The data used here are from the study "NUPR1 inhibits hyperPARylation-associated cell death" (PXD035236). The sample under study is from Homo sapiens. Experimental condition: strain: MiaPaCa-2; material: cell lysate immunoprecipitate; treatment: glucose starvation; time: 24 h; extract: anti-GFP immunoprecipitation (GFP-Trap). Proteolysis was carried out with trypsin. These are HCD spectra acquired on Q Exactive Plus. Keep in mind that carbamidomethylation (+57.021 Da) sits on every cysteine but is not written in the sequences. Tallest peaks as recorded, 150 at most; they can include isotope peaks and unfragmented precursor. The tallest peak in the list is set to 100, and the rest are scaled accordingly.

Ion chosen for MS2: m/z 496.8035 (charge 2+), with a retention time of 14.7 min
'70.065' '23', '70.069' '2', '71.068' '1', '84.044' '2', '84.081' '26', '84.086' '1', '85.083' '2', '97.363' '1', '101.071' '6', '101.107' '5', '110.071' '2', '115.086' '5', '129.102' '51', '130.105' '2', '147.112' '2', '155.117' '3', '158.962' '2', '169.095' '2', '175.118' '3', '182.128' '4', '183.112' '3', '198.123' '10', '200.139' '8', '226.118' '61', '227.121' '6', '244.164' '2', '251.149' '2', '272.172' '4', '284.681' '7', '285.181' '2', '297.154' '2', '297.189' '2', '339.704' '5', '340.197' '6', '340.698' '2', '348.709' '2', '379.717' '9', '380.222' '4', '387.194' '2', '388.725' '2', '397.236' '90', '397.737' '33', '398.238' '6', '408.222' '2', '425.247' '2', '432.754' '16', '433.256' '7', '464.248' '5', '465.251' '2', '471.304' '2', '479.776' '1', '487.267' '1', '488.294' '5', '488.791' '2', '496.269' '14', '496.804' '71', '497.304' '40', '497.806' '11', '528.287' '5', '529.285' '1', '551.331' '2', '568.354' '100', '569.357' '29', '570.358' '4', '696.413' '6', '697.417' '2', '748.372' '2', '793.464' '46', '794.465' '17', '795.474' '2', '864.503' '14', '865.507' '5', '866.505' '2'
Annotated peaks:
mz,ion
175.118,y1
272.172,y2
471.304,y4
568.354,y5
284.681,y5++
696.413,y6
348.709,y6++
793.464,y7
397.236,y7++
864.503,y8
432.754,y8++
200.139,b2
297.189,b3
425.247,b4
551.331,y5-NH3
340.197,y6-NH3++
388.725,y7-NH3++
182.128,b2-H2O
183.112,b2-NH3
408.222,b4-NH3
101.107,a1
496.804,parent++
169.095,int(AP)
198.123,int(PQ-CO)
226.118,int(PQ)
297.154,int(APQ)
70.065,Imm-P
84.044,Imm-Q-NH3
84.081,Imm-K-NH3
101.071,Imm-Q
71.068,Imm-P 13C
85.083,Imm-K-NH3 13C
227.121,int(PQ) 13C
285.181,y5++ 13C
340.698,y6-NH3++ 13C
397.737,y7++ 13C
398.238,y7++ 13C2
433.256,y8++ 13C
497.304,parent++ 13C
497.806,parent++ 13C2
569.357,y5 13C
570.358,y5 13C2
697.417,y6 13C
794.465,y7 13C
795.474,y7 13C2
865.507,y8 13C
866.505,y8 13C2
Peptide candidates:
* KAPQPAKPR (99%)
Modified residues: none
Chemical formula: C44H77N15O11
Matched intensity: 84%
Bond coverage: 7 of 8
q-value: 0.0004
Taxon: Homo sapiens
Neutral mass: 991.592 Da